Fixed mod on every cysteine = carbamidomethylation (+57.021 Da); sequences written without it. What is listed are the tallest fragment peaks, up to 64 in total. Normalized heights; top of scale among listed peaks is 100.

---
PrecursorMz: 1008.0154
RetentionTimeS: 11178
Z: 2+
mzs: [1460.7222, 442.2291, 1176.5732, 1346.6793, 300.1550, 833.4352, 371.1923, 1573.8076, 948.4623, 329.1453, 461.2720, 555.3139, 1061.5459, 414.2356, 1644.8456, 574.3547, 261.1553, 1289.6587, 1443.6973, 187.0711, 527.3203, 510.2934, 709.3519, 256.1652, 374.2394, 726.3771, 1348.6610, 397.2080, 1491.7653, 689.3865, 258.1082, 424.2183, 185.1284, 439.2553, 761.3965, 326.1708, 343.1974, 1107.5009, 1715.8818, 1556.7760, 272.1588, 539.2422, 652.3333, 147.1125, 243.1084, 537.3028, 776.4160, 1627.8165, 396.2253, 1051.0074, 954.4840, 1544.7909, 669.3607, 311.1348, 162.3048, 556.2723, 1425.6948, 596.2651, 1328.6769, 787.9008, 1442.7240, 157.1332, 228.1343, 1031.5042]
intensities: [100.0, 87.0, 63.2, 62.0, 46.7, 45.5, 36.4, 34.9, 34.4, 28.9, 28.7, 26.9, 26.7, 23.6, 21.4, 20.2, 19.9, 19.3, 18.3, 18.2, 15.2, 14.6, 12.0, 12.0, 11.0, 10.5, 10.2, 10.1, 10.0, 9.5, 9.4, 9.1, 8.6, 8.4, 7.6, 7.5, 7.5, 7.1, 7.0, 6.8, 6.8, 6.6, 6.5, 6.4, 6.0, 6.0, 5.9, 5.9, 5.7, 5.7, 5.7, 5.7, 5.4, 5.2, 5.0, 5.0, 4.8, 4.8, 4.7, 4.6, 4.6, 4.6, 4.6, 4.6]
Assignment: GEIAAINGLDLDGSDLSLNK [99%]
Elemental formula: C85H143N23O33 | Monoisotopic mass: 2014.0219 Da | Mass error: -2.8 ppm | Intensity explained: 83% | Bonds covered: 18 of 19
Peak labels:
ion	m/z
y14+	1460.72
b5+	442.23
y11+	1176.57
y13+	1346.68
b3+	300.16
y8+	833.44
b4+	371.19
y15+	1573.81
y9+	948.46
y4+	461.27
b6+	555.31
y10+	1061.55
a5+	414.24
y16+	1644.85
y5+	574.35
y2+	261.16
y12+	1289.66
y14-NH3+	1443.70
b2+	187.07
a6+	527.32
b8-NH3+	709.35
internal IAA	256.17
y3+	374.24
b8+	726.38
y6+	689.39
b5-H2O+	424.22
internal IA	185.13
a4+	343.20
y17+	1715.88
y15-NH3+	1556.78
a3+	272.16
b7-NH3+	652.33
y1+	147.11
b6-H2O+	537.30
y7+	776.42
y16-NH3+	1627.82
b10+	954.48
b7+	669.36
y13-H2O+	1328.68
internal IA-CO	157.13
internal IN	228.13

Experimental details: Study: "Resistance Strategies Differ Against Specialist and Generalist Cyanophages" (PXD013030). Sample details: organism: Synechococcus; treatment: cyanophage infection. Proteolytic enzyme: trypsin. Fragmentation was carried out by HCD, with Q Exactive as the instrument.